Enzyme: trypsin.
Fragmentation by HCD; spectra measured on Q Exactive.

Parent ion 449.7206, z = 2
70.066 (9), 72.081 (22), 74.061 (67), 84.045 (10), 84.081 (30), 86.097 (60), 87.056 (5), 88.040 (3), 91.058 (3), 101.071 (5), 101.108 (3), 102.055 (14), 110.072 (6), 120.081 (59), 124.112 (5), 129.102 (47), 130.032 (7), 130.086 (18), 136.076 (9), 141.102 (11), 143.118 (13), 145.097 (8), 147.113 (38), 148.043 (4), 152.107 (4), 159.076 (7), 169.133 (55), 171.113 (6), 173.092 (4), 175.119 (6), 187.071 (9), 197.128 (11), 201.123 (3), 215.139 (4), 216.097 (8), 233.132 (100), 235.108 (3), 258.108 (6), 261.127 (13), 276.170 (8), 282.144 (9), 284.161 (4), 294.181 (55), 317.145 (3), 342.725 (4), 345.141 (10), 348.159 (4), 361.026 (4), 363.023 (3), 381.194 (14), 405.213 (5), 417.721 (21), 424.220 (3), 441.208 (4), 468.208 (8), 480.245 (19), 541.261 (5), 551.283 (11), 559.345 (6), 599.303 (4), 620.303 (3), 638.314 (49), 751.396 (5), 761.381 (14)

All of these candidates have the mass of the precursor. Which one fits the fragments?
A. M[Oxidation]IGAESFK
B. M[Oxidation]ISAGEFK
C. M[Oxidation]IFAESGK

B - M[Oxidation]ISAGEFK.

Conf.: high
Peak annotations:
147.11 → y1
294.18 → y2
480.25 → y4
551.28 → y5
638.31 → y6
751.40 → y7
261.13 → b2
348.16 → b3
129.10 → y1-H2O
130.09 → y1-NH3
276.17 → y2-H2O
405.21 → y3-H2O
620.30 → y6-H2O
197.13 → b2-CH4SO
284.16 → b3-CH4SO
541.26 → b6-CH4SO
233.13 → a2
417.72 → precursor-CH4SO^2+
441.21 → precursor-NH3^2+
159.08 → int(SA)
187.07 → int(GE)
201.12 → int(IS)
216.10 → int(SAG)
258.11 → int(AGE)
345.14 → int(SAGE)
84.05 → imm E-H2O
84.08 → imm K-NH3
86.10 → imm L/I
101.11 → imm K
102.06 → imm E
120.08 → imm F